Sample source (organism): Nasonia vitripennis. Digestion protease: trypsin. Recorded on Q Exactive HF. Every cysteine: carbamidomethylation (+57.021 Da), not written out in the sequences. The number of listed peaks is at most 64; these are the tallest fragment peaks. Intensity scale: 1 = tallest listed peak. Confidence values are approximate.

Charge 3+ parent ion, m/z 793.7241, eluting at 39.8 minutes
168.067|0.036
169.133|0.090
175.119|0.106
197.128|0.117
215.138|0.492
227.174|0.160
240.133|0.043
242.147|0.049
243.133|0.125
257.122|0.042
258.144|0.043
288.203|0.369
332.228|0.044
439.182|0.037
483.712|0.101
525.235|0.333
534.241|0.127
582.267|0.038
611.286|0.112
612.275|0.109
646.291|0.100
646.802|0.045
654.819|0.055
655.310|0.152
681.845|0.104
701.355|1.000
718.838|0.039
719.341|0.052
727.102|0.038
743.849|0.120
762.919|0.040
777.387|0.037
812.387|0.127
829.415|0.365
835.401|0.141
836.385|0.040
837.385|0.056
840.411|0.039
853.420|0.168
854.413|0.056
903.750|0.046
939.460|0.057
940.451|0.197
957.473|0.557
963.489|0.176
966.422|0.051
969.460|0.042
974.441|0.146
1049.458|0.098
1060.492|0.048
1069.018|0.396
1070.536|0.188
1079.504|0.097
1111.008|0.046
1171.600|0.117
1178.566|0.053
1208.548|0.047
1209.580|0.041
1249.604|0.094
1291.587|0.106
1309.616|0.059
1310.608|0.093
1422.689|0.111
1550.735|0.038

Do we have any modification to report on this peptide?
None.

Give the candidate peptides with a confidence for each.
EIPGRGNEPEETIQQPNSDIR (99%)

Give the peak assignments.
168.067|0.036 unassigned
169.133|0.090 unassigned
175.119|0.106 y1+
197.128|0.117 unassigned
215.138|0.492 a2+
227.174|0.160 unassigned
240.133|0.043 unassigned
242.147|0.049 IQ internal
243.133|0.125 b2+
257.122|0.042 QQ internal
258.144|0.043 unassigned
288.203|0.369 y2+
332.228|0.044 unassigned
439.182|0.037 unassigned
483.712|0.101 unassigned
525.235|0.333 unassigned
534.241|0.127 unassigned
582.267|0.038 unassigned
611.286|0.112 PGRGNE internal
612.275|0.109 unassigned
646.291|0.100 b12-H2O++
646.802|0.045 b12-NH3++
654.819|0.055 unassigned
655.310|0.152 b12++
681.845|0.104 unassigned
701.355|1.000 y6+
718.838|0.039 unassigned
719.341|0.052 unassigned
727.102|0.038 unassigned
743.849|0.120 unassigned
762.919|0.040 unassigned
777.387|0.037 unassigned
812.387|0.127 y7-NH3+
829.415|0.365 y7+
835.401|0.141 b8-H2O+
836.385|0.040 b8-NH3+
837.385|0.056 unassigned
840.411|0.039 unassigned
853.420|0.168 b8+
854.413|0.056 unassigned
903.750|0.046 unassigned
939.460|0.057 y8-H2O+
940.451|0.197 y8-NH3+
957.473|0.557 y8+
963.489|0.176 unassigned
966.422|0.051 unassigned
969.460|0.042 unassigned
974.441|0.146 unassigned
1049.458|0.098 unassigned
1060.492|0.048 y19-NH3++
1069.018|0.396 y19++
1070.536|0.188 unassigned
1079.504|0.097 b10+
1111.008|0.046 unassigned
1171.600|0.117 y10+
1178.566|0.053 unassigned
1208.548|0.047 b11+
1209.580|0.041 unassigned
1249.604|0.094 unassigned
1291.587|0.106 b12-H2O+
1309.616|0.059 b12+
1310.608|0.093 unassigned
1422.689|0.111 b13+
1550.735|0.038 b14+